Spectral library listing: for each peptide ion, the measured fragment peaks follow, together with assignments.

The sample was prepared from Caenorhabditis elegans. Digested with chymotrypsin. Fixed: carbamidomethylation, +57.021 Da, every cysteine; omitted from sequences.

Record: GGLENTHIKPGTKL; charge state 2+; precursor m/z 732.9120
129.1018 Th, 228 / 197.1284 Th, 50 / 212.1394 Th, 52 / 223.1553 Th, 60 / 228.1345 Th, 142 (b3) /
230.1138 Th, 51 / 230.1499 Th, 67 / 235.1190 Th, 69 / 239.1142 Th, 56 / 251.1504 Th, 92 /
256.1295 Th, 76 (internal PGT) / 260.1972 Th, 112 (y2) / 297.0775 Th, 50 / 325.0727 Th, 144 / 342.0993 Th, 231 /
353.1569 Th, 64 (internal NTH) / 360.1094 Th, 119 / 366.2144 Th, 77 / 384.2249 Th, 138 (internal KPGT) / 393.1099 Th, 66 /
411.1212 Th, 200 / 416.1402 Th, 57 / 433.1662 Th, 47 / 434.1509 Th, 443 / 439.1164 Th, 102 /
451.1787 Th, 53 / 488.1731 Th, 117 / 497.3078 Th, 61 (y5-H2O) / 506.1939 Th, 95 / 512.1731 Th, 53 /
512.3203 Th, 97 / 513.1573 Th, 231 / 515.3196 Th, 444 (y5) / 524.2054 Th, 333 / 530.1834 Th, 999 /
547.2094 Th, 94 / 558.1786 Th, 63 / 565.2211 Th, 142 / 595.2848 Th, 60 / 601.2203 Th, 106 /
625.4041 Th, 83 (y6-H2O) / 639.2004 Th, 138 / 643.4143 Th, 263 (y6) / 656.2272 Th, 124 / 670.2444 Th, 58 /
680.2262 Th, 110 / 681.2105 Th, 343 / 681.3326 Th, 97 (a7) / 687.2691 Th, 71 / 691.3176 Th, 69 (b7-H2O) /
697.2534 Th, 65 / 698.2376 Th, 422 / 709.3273 Th, 199 (b7) / 715.2640 Th, 324 / 756.4988 Th, 84 (y7) /
762.4635 Th, 57 / 794.4182 Th, 84 (a8) / 822.4119 Th, 165 (b8) / 893.5588 Th, 124 (y8) / 943.4195 Th, 47 /
950.5054 Th, 51 (b9) / 994.6063 Th, 51 (y9) / 1108.6471 Th, 59 (y10) / 1333.7262 Th, 51 (b13)
Confidence in the match: firm, 99%

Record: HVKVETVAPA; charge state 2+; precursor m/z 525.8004
110.0714 Th, 39 (imm. H) / 129.1023 Th, 48 / 141.1024 Th, 26 / 143.1181 Th, 28 (internal VA-CO) / 155.1180 Th, 11 /
169.0973 Th, 45 (y2-H2O) / 171.1130 Th, 13 (internal VA) / 173.1286 Th, 24 (internal TV-CO) / 186.1239 Th, 13 / 187.1078 Th, 999 (y2) /
201.1237 Th, 13 (internal TV) / 209.1399 Th, 98 (a2) / 237.1348 Th, 108 (b2) / 258.1452 Th, 92 (y3) / 308.1717 Th, 11 /
312.1558 Th, 17 (internal VET-H2O) / 330.1661 Th, 11 (internal VET) / 347.2190 Th, 12 (b3-H2O) / 357.2133 Th, 10 (y4) / 401.2034 Th, 14 (internal ETVA) /
428.2508 Th, 12 / 446.2875 Th, 40 (b4-H2O) / 464.2980 Th, 27 (b4) / 484.2763 Th, 11 / 511.2878 Th, 13 /
529.3357 Th, 12 / 535.3353 Th, 28 / 539.3199 Th, 25 / 557.3291 Th, 28 / 593.3410 Th, 34 (b5) /
600.3721 Th, 26 / 610.3570 Th, 34 / 628.3666 Th, 49 / 637.3323 Th, 13 / 658.3676 Th, 11 /
664.3777 Th, 32 / 676.3777 Th, 54 (b6-H2O) / 694.3878 Th, 48 (b6) / 702.3925 Th, 14 / 718.4238 Th, 15 /
729.4508 Th, 18 / 737.4285 Th, 20 / 747.4141 Th, 83 / 747.4553 Th, 16 / 765.4279 Th, 44 /
765.4627 Th, 60 (a7) / 773.4308 Th, 15 / 775.4451 Th, 39 (b7-H2O) / 791.4419 Th, 14 / 793.4565 Th, 51 (b7) /
801.4636 Th, 22 / 818.4886 Th, 32 / 835.5059 Th, 30 / 836.4971 Th, 31 (a8) / 846.4827 Th, 74 (b8-H2O) /
862.5151 Th, 16 / 864.4933 Th, 104 (b8) / 871.5256 Th, 17
Confidence in the match: firm, 99%

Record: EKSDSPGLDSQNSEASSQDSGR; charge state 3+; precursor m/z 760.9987
168.3392 Th, 33 / 169.0294 Th, 24 / 175.0718 Th, 33 (internal SS) / 199.0717 Th, 28 (internal SE-H2O) / 203.0665 Th, 32 (internal SD) /
216.0982 Th, 55 (internal SQ) / 217.0815 Th, 33 (internal SE) / 236.9037 Th, 27 / 240.1347 Th, 138 (b2-H2O) / 254.9497 Th, 28 /
258.1458 Th, 39 (b2) / 266.3181 Th, 32 / 285.1563 Th, 59 / 319.1738 Th, 172 (y3) / 327.1678 Th, 54 (b3-H2O) /
342.3091 Th, 28 / 378.1810 Th, 28 / 383.1941 Th, 129 (internal PGLD) / 434.2022 Th, 70 (y4) / 442.1952 Th, 33 (b4-H2O) /
501.2320 Th, 35 / 511.2189 Th, 48 / 545.2355 Th, 43 (y5-NH3) / 562.2614 Th, 65 (y5) / 563.7569 Th, 45 (b11-H2O²⁺) /
632.2766 Th, 32 / 649.2950 Th, 191 (y6) / 672.3542 Th, 59 / 736.3270 Th, 331 (y7) / 743.3948 Th, 61 /
789.3494 Th, 48 (y8-H2O) / 796.3918 Th, 36 (b8-H2O) / 807.3661 Th, 407 (y8) / 814.3924 Th, 37 (b8) / 837.9866 Th, 29 /
911.4162 Th, 40 (b9-H2O) / 918.3904 Th, 35 (y9-H2O) / 934.9963 Th, 35 / 936.4090 Th, 154 (y9) / 974.4943 Th, 32 /
1023.4417 Th, 190 (y10) / 1120.4501 Th, 48 (y11-NH3) / 1137.4866 Th, 147 (y11) / 1253.1931 Th, 30 / 1503.7820 Th, 128 /
1521.8215 Th, 999 / 1634.5728 Th, 31
Confidence in the match: firm, 99%